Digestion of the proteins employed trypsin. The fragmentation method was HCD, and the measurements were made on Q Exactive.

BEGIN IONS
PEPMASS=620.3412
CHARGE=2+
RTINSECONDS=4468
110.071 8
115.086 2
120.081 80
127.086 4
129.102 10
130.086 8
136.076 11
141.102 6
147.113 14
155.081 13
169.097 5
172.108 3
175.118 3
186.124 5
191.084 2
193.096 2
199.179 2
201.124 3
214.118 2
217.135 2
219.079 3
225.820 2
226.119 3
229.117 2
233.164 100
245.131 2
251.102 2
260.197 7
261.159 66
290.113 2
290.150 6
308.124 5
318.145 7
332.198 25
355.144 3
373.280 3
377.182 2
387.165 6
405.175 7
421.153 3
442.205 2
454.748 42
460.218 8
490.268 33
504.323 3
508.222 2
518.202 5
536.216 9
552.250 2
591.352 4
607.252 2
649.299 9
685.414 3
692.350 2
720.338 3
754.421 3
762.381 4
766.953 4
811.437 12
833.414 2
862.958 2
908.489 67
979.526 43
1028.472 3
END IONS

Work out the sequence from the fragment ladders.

The precursor appears at m/z 620.3412 with charge 2+; its neutral mass is 1238.668 Da.

y ions, from the C-terminus, starting at water plus a proton (19.018):
y1 147.113: +128.095 = K
y2 260.197: +113.084 = L/I
y3 373.280: +113.083 = L/I
y4 504.323: +131.043 = M
y5 591.352: +87.029 = S
y6 754.421: +163.069 = Y
y7 811.437: +57.016 = G
y8 908.489: +97.052 = P
y9 979.526: +71.037 = A
Mass difference, last y ion to MH+: 260.15 = a gap, perhaps F + L/I

b series, N-terminal end first, starting from the mass of a proton (1.007):
b2 261.159: +260.152 = a gap, perhaps F + L/I
b3 332.198: +71.039 = A

Result: <260.152>APGYSMLLK, incomplete where a mass is shown. Mass does not tell L from I, so L stands for either.

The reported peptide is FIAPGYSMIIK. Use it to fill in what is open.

FI weighs 260.152, for the gap of 260.152.
The whole peptide comes to 1238.673 Da, against 1238.668 measured.

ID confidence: firm
Peaks accounted for: imm F at 120.08; int PG-CO at 127.09; y1-H2O at 129.10; y1-NH3 at 130.09; imm Y at 136.08; int AP-CO at 141.10; y1 at 147.11; int PG at 155.08; int AP at 169.10; int SM-CO at 191.08; int MI-CO at 217.14; int SM at 219.08; int APG at 226.12; a2 at 233.16; int MI at 245.13; int YS at 251.10; y2 at 260.20; b2 at 261.16; int GYS-H2O at 290.11; int GYS at 308.12; int PGY at 318.15; b3 at 332.20; y3 at 373.28; int PGYS at 405.18; y8^2+ at 454.75; y9^2+ at 490.27; y4 at 504.32; int PGYSM at 536.22; y5 at 591.35; int PGYSMI at 649.30; y6 at 754.42; y7 at 811.44; y8 at 908.49; y9 at 979.53